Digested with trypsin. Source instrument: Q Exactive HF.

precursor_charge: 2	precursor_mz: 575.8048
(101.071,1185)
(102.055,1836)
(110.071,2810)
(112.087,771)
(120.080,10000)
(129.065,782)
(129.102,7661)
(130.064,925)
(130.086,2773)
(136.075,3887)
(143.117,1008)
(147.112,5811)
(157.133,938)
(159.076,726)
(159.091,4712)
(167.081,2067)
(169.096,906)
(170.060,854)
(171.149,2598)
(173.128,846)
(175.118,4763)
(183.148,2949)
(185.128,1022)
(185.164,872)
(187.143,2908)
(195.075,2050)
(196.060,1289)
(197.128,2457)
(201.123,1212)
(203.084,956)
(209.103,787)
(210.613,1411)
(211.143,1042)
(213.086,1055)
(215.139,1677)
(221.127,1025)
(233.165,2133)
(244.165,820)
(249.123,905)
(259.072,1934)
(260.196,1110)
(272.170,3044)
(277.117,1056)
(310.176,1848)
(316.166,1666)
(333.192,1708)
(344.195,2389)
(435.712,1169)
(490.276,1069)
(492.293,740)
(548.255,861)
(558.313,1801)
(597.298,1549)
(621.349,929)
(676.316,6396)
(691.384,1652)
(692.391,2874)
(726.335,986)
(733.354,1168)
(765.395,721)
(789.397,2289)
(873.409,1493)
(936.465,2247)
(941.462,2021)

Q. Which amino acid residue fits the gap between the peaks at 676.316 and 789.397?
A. Peak-to-peak difference 113.081; matches leucine or isoleucine (L/I), residue mass 113.084.

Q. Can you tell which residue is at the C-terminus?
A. It is arginine (R).

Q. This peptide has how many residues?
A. The peptide is 11 residues long.

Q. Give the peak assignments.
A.
175.118 y1
548.255 y5
676.316 y7
789.397 y8
936.465 y9
215.139 b2
197.128 b2-H2O
344.195 b3-H2O
187.143 a2
112.087 Imm-R-NH3
120.080 Imm-F

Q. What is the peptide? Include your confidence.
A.
1) ITFIGAGNMAR - almost certain

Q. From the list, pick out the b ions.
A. b2.